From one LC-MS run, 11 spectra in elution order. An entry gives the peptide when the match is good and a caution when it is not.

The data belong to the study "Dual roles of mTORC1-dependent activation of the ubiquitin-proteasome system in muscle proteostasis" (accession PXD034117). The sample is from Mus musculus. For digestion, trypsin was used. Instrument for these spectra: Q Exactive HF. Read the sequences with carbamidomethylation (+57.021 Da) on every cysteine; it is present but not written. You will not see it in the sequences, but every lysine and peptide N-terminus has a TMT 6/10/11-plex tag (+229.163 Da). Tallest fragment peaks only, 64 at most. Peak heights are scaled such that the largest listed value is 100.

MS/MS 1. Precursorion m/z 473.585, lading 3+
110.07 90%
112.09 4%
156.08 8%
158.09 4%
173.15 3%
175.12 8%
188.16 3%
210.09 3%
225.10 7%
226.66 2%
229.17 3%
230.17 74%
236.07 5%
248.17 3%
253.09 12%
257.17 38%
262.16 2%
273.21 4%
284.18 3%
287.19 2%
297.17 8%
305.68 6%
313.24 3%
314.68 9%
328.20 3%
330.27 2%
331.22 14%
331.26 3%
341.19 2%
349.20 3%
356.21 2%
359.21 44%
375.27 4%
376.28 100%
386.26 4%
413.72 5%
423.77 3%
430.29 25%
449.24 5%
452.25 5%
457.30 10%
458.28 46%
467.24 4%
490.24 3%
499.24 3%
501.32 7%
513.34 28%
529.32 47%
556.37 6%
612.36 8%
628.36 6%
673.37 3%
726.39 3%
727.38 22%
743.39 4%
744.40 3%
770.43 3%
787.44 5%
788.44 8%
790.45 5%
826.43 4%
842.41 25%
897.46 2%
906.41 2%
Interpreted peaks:
| m/z | ion |
|---|---|
| 376.28 | y1 |
| 513.34 | y2 |
| 257.17 | y2 2+ |
| 628.36 | y3 |
| 314.68 | y3 2+ |
| 743.39 | y4 |
| 359.21 | b1 |
| 458.28 | b2 |
| 529.32 | b3 |
| 906.41 | b6 |
| 305.68 | y3-H2O 2+ |
| 826.43 | y5-CH4SO |
| 897.46 | y6-CH4SO |
| 612.36 | b4-CH4SO |
| 727.38 | b5-CH4SO |
| 842.41 | b6-CH4SO |
| 331.22 | a1 |
| 430.29 | a2 |
| 501.32 | a3 |
| 452.25 | prec-CH4SO 3+ |
| 225.10 | int(DH-CO) |
| 253.09 | int(DH) |
| 110.07 | immonium H |
| 230.17 | tag ion |
Peptide call: EVAM[Oxidation]DDHK
Confidence: confident
Close rivals: none in contention
Bonds covered: 7 of 7; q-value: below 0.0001

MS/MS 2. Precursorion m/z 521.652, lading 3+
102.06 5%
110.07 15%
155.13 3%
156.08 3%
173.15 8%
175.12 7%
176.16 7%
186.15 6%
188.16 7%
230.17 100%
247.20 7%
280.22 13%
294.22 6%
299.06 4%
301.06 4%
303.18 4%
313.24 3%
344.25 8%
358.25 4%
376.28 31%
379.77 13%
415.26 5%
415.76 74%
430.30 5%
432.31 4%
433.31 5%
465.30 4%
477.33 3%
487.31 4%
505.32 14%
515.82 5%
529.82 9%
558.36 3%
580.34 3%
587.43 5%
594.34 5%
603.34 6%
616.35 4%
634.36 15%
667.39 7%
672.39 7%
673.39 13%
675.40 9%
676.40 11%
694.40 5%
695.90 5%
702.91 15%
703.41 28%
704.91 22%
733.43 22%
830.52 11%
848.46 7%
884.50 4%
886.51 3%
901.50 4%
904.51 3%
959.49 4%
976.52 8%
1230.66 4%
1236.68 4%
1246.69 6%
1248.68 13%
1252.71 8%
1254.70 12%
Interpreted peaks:
| m/z | ion |
|---|---|
| 376.28 | y1 |
| 505.32 | y2 |
| 634.36 | y3 |
| 733.43 | y4 |
| 848.46 | y5 |
| 976.52 | y6 |
| 587.43 | b1 |
| 294.22 | b1 2+ |
| 358.25 | b2 2+ |
| 830.52 | b3 |
| 415.76 | b3 2+ |
| 465.30 | b4 2+ |
| 529.82 | b5 2+ |
| 594.34 | b6 2+ |
| 487.31 | y2-H2O |
| 616.35 | y3-H2O |
| 959.49 | y6-NH3 |
| 102.06 | immonium E |
| 230.17 | tag ion |
Peptide call: KQDVEEK
Confidence: confident
Close rivals: none in contention
Bonds covered: 6 of 6; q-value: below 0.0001

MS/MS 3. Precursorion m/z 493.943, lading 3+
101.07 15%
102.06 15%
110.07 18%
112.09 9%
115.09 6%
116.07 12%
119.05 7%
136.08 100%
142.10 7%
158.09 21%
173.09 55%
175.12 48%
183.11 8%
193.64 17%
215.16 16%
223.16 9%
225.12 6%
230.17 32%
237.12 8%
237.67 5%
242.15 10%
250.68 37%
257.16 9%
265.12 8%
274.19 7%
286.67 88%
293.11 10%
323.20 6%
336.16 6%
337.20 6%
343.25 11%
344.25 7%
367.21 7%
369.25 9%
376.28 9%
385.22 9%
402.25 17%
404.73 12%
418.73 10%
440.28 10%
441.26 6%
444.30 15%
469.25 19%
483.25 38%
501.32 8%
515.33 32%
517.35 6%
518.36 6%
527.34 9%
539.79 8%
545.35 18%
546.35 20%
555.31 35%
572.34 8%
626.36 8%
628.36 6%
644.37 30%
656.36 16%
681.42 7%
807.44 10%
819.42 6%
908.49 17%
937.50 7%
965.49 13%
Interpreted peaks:
| m/z | ion |
|---|---|
| 175.12 | y1 |
| 274.19 | y2 |
| 402.25 | y3 |
| 515.33 | y4 |
| 644.37 | y5 |
| 807.44 | y6 |
| 908.49 | y7 |
| 193.64 | b1 2+ |
| 572.34 | b3 |
| 286.67 | b3 2+ |
| 337.20 | b4 2+ |
| 418.73 | b5 2+ |
| 965.49 | b6 |
| 483.25 | b6 2+ |
| 539.79 | b7 2+ |
| 158.09 | y1-NH3 |
| 257.16 | y2-NH3 |
| 385.22 | y3-NH3 |
| 626.36 | y5-H2O |
| 440.28 | b2-NH3 |
| 555.31 | b3-NH3 |
| 656.36 | b4-NH3 |
| 819.42 | b5-NH3 |
| 937.50 | a6 |
| 237.12 | int(TY-CO) |
| 242.15 | int(LQ) |
| 265.12 | int(TY) |
| 293.11 | int(YE) |
| 101.07 | immonium Q |
| 102.06 | immonium E |
| 112.09 | immonium R-NH3 |
| 136.08 | immonium Y |
| 230.17 | tag ion |
Peptide call: RADTYELQVR
Confidence: confident
Close rivals: none in contention
Bonds covered: 8 of 9; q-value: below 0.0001

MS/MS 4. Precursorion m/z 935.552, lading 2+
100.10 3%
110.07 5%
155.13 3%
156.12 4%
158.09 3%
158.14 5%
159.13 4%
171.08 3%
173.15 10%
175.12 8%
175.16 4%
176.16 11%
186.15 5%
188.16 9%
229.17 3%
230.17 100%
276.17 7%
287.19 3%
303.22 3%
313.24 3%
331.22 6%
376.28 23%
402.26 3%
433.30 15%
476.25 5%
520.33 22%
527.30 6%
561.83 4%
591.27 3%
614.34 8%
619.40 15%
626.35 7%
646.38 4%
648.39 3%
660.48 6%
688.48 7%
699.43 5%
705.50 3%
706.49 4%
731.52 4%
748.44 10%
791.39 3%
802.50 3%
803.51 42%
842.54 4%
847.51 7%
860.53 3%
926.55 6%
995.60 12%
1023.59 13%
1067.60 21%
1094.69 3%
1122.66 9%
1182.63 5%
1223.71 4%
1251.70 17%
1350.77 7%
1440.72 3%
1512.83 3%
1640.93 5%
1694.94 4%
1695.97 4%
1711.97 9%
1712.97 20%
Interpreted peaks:
| m/z | ion |
|---|---|
| 376.28 | y1 |
| 433.30 | y2 |
| 520.33 | y3 |
| 619.40 | y4 |
| 748.44 | y5 |
| 847.51 | y6 |
| 1067.60 | y8 |
| 1182.63 | y9 |
| 331.22 | b1 |
| 688.48 | b2 |
| 803.51 | b3 |
| 860.53 | b4 |
| 1023.59 | b5 |
| 1122.66 | b6 |
| 561.83 | b6 2+ |
| 1251.70 | b7 |
| 626.35 | b7 2+ |
| 1350.77 | b8 |
| 303.22 | a1 |
| 660.48 | a2 |
| 995.60 | a5 |
| 1223.71 | a7 |
| 926.55 | prec-H2O 2+ |
| 230.17 | tag ion |
Peptide call: TKDGYVEVSGK
Confidence: confident
Close rivals: none in contention
Bonds covered: 10 of 10; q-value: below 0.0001

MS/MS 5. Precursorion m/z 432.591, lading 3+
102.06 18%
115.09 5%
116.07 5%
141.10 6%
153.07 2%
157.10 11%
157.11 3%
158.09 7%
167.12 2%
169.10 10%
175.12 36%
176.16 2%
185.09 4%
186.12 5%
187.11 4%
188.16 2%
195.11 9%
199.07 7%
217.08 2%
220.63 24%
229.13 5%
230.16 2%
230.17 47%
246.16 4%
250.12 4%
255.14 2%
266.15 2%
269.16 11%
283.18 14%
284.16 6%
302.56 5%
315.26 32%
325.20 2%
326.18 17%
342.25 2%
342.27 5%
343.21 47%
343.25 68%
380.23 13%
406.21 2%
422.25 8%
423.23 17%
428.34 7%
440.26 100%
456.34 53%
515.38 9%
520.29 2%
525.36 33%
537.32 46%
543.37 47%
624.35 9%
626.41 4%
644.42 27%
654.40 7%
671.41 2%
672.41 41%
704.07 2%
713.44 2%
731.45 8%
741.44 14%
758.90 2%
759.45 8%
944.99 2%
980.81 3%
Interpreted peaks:
| m/z | ion |
|---|---|
| 175.12 | y1 |
| 246.16 | y2 |
| 343.21 | y3 |
| 440.26 | y4 |
| 220.63 | y4 2+ |
| 537.32 | y5 |
| 269.16 | y5 2+ |
| 624.35 | y6 |
| 343.25 | b1 |
| 456.34 | b2 |
| 543.37 | b3 |
| 672.41 | b4 |
| 759.45 | b5 |
| 157.11 | y1-H2O |
| 158.09 | y1-NH3 |
| 229.13 | y2-NH3 |
| 325.20 | y3-H2O |
| 326.18 | y3-NH3 |
| 422.25 | y4-H2O |
| 423.23 | y4-NH3 |
| 520.29 | y5-NH3 |
| 525.36 | b3-H2O |
| 654.40 | b4-H2O |
| 741.44 | b5-H2O |
| 315.26 | a1 |
| 428.34 | a2 |
| 515.38 | a3 |
| 644.42 | a4 |
| 731.45 | a5 |
| 141.10 | int(PA-CO) |
| 157.10 | int(SP-CO) |
| 167.12 | int(PP-CO) |
| 169.10 | int(PA) |
| 185.09 | int(SP) |
| 195.11 | int(PP) |
| 199.07 | int(SE-H2O) |
| 217.08 | int(SE) |
| 266.15 | int(PPA) |
| 102.06 | immonium E |
| 230.17 | tag ion |
Peptide call: ILSESPPPAR
Confidence: confident
Close rivals: none in contention
Bonds covered: 9 of 9; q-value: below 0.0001

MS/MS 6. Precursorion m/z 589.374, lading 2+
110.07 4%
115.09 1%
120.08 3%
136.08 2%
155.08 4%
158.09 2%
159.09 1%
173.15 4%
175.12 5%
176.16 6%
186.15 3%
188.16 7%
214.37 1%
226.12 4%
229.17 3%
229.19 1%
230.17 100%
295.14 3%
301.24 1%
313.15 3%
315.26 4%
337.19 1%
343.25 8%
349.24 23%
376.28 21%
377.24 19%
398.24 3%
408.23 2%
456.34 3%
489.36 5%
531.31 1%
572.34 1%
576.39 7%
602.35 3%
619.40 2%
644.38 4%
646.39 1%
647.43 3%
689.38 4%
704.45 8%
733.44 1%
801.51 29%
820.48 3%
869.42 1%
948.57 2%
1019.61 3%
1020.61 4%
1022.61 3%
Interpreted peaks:
| m/z | ion |
|---|---|
| 376.28 | y1 |
| 489.36 | y2 |
| 576.39 | y3 |
| 647.43 | y4 |
| 704.45 | y5 |
| 801.51 | y6 |
| 377.24 | b1 |
| 531.31 | b3 |
| 602.35 | b4 |
| 689.38 | b5 |
| 349.24 | a1 |
| 226.12 | int(PGA) |
| 313.15 | int(PGAS) |
| 120.08 | immonium F |
| 230.17 | tag ion |
Peptide call: FPGASLK
Confidence: confident
Close rivals: none in contention
Bonds covered: 6 of 6; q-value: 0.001

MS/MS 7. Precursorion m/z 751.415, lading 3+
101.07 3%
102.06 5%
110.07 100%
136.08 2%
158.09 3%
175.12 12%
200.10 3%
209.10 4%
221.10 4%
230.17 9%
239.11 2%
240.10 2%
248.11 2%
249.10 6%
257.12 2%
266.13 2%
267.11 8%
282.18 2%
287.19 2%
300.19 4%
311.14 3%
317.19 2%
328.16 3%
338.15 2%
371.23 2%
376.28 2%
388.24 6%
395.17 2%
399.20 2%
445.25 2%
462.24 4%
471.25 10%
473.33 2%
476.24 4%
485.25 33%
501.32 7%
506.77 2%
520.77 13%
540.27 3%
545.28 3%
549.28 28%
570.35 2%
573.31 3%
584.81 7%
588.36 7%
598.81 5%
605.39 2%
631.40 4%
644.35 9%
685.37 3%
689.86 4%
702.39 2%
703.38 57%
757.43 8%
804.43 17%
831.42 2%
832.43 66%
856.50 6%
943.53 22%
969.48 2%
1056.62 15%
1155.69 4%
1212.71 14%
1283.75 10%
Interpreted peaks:
| m/z | ion |
|---|---|
| 175.12 | y1 |
| 317.19 | y3 |
| 445.25 | y4 |
| 573.31 | y5 |
| 644.35 | y6 |
| 757.43 | y7 |
| 856.50 | y8 |
| 943.53 | y9 |
| 1056.62 | y10 |
| 1155.69 | y11 |
| 1212.71 | y12 |
| 1283.75 | y13 |
| 287.19 | b1 |
| 388.24 | b2 |
| 501.32 | b3 |
| 588.36 | b4 |
| 703.38 | b5 |
| 832.43 | b6 |
| 969.48 | b7 |
| 485.25 | b7 2+ |
| 520.77 | b8 2+ |
| 549.28 | b9 2+ |
| 598.81 | b10 2+ |
| 158.09 | y1-NH3 |
| 570.35 | b4-H2O |
| 685.37 | b5-H2O |
| 476.24 | b7-H2O 2+ |
| 540.27 | b9-H2O 2+ |
| 689.86 | b12-H2O 2+ |
| 473.33 | a3 |
| 804.43 | a6 |
| 200.10 | int(AQ) |
| 209.10 | int(HA) |
| 239.11 | int(EH-CO) |
| 249.10 | int(EH-H2O) |
| 257.12 | int(QQ) |
| 266.13 | int(HAG) |
| 267.11 | int(EH) |
| 282.18 | int(VIS-H2O) |
| 300.19 | int(VIS) |
| 328.16 | int(AQQ) |
| 338.15 | int(EHA) |
| 371.23 | int(SVLA) |
| 395.17 | int(EHAG) |
| 399.20 | int(AQQA) |
| 101.07 | immonium Q |
| 102.06 | immonium E |
| 110.07 | immonium H |
| 230.17 | tag ion |
Peptide call: GTLSDEHAGVISVLAQQAAR
Confidence: confident
Close rivals: none in contention
Bonds covered: 18 of 19; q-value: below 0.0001

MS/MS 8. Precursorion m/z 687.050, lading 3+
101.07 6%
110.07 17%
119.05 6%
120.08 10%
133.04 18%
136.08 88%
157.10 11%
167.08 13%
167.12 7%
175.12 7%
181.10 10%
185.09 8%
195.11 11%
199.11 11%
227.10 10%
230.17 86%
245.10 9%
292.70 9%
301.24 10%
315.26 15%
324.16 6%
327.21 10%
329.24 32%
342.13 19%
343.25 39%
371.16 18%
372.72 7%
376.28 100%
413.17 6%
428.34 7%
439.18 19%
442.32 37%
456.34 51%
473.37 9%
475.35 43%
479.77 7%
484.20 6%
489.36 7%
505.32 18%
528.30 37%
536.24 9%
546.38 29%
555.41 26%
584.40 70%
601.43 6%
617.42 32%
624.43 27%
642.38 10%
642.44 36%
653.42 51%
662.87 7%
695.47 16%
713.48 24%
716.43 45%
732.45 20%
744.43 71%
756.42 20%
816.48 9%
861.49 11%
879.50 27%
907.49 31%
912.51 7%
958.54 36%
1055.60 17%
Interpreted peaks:
| m/z | ion |
|---|---|
| 376.28 | y1 |
| 475.35 | y2 |
| 546.38 | y3 |
| 617.42 | y4 |
| 732.45 | y5 |
| 861.49 | y6 |
| 958.54 | y7 |
| 479.77 | y7 2+ |
| 1055.60 | y8 |
| 528.30 | y8 2+ |
| 343.25 | b1 |
| 456.34 | b2 |
| 584.40 | b3 |
| 744.43 | b4 |
| 907.49 | b5 |
| 315.26 | a1 |
| 428.34 | a2 |
| 716.43 | a4 |
| 879.50 | a5 |
| 167.12 | int(PP-CO) |
| 195.11 | int(PP) |
| 199.11 | int(PE-CO) |
| 227.10 | int(PE) |
| 324.16 | int(PPE) |
| 342.13 | int(PED) |
| 413.17 | int(PEDA) |
| 439.18 | int(PPED) |
| 484.20 | int(PEDAA) |
| 536.24 | int(PPPED) |
| 101.07 | immonium Q |
| 133.04 | immonium C(cam) |
| 136.08 | immonium Y |
| 230.17 | tag ion |
Peptide call: LLQCYPPPEDAAVK
Confidence: confident
Close rivals: none in contention
Bonds covered: 13 of 13; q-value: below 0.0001

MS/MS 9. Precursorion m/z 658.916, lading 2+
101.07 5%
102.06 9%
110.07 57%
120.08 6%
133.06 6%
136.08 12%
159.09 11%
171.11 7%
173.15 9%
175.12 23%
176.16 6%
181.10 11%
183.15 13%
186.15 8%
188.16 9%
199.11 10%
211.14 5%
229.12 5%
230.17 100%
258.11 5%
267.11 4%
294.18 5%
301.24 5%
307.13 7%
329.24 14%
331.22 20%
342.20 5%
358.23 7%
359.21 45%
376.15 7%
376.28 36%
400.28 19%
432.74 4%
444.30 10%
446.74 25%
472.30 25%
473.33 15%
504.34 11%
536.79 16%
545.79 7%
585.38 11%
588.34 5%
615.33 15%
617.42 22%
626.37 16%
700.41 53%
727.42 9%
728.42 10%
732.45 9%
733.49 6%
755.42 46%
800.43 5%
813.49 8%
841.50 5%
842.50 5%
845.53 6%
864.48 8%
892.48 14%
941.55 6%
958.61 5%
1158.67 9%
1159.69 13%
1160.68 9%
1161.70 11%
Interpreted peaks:
| m/z | ion |
|---|---|
| 376.28 | y1 |
| 504.34 | y2 |
| 617.42 | y3 |
| 732.45 | y4 |
| 845.53 | y5 |
| 958.61 | y6 |
| 359.21 | b1 |
| 472.30 | b2 |
| 585.38 | b3 |
| 700.41 | b4 |
| 813.49 | b5 |
| 941.55 | b6 |
| 331.22 | a1 |
| 444.30 | a2 |
| 342.20 | int(LLD) |
| 101.07 | immonium Q |
| 102.06 | immonium E |
| 230.17 | tag ion |
Peptide call: ELLDLQK
Confidence: confident
Close rivals: none in contention
Bonds covered: 6 of 6; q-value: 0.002

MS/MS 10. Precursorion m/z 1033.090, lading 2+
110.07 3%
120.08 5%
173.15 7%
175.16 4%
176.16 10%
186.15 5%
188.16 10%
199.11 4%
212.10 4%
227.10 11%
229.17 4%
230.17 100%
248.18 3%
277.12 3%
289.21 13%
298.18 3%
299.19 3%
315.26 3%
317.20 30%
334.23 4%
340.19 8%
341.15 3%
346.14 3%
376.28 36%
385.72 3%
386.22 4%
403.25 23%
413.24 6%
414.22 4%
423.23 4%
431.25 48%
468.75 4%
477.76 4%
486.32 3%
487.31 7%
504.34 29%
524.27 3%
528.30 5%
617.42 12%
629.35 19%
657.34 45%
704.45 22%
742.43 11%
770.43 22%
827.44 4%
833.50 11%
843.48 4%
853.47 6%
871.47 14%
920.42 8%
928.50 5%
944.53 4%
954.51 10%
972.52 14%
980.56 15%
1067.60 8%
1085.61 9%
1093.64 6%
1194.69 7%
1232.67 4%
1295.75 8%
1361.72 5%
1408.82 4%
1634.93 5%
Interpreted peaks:
| m/z | ion |
|---|---|
| 376.28 | y1 |
| 504.34 | y2 |
| 617.42 | y3 |
| 704.45 | y4 |
| 833.50 | y5 |
| 980.56 | y6 |
| 1093.64 | y7 |
| 1194.69 | y8 |
| 1295.75 | y9 |
| 1408.82 | y10 |
| 1634.93 | y12 |
| 317.20 | b1 |
| 431.25 | b2 |
| 528.30 | b3 |
| 657.34 | b4 |
| 770.43 | b5 |
| 871.47 | b6 |
| 972.52 | b7 |
| 1085.61 | b8 |
| 1232.67 | b9 |
| 1361.72 | b10 |
| 486.32 | y2-H2O |
| 487.31 | y2-NH3 |
| 413.24 | b2-H2O |
| 414.22 | b2-NH3 |
| 853.47 | b6-H2O |
| 954.51 | b7-H2O |
| 1067.60 | b8-H2O |
| 289.21 | a1 |
| 403.25 | a2 |
| 629.35 | a4 |
| 742.43 | a5 |
| 843.48 | a6 |
| 944.53 | a7 |
| 199.11 | int(PE-CO) |
| 212.10 | int(NP) |
| 227.10 | int(PE) |
| 277.12 | int(FE) |
| 340.19 | int(PEL) |
| 341.15 | int(NPE) |
| 120.08 | immonium F |
| 230.17 | tag ion |
Peptide call: SNPELTTLFESIQK
Confidence: confident
Close rivals: none in contention
Bonds covered: 13 of 13; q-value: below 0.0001

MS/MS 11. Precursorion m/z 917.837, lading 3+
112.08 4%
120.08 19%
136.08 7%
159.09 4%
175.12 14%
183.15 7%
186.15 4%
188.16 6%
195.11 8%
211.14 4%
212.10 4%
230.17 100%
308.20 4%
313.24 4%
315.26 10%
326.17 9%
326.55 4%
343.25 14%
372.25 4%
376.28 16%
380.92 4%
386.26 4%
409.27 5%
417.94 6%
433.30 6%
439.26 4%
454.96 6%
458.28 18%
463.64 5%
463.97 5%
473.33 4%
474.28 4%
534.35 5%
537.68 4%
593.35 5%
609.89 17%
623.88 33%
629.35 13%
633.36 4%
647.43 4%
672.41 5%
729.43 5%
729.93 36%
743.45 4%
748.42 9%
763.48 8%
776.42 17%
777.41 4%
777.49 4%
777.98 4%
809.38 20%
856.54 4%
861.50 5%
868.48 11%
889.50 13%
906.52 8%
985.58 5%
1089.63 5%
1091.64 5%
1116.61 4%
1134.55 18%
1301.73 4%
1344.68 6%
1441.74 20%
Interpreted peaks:
| m/z | ion |
|---|---|
| 175.12 | y1 |
| 343.25 | b1 |
| 458.28 | b2 |
| 629.35 | b4 |
| 776.42 | b5 |
| 889.50 | b6 |
| 623.88 | b7 2+ |
| 672.41 | b8 2+ |
| 809.38 | y6-CH4SO |
| 1134.55 | y9-CH4SO |
| 1344.68 | y11-CH4SO |
| 1441.74 | y12-CH4SO |
| 315.26 | a1 |
| 748.42 | a5 |
| 861.50 | a6 |
| 308.20 | int(PPI) |
| 326.17 | int(PLD) |
| 439.26 | int(IPLD) |
| 633.36 | int(PPIPLD) |
| 120.08 | immonium F |
| 230.17 | tag ion |
Peptide call: LDGNFLKPPIPLDLM[Oxidation]MCFR
Confidence: possible
Close rivals: LDGNFLKPPIPLDLMM[Oxidation]CFR, possible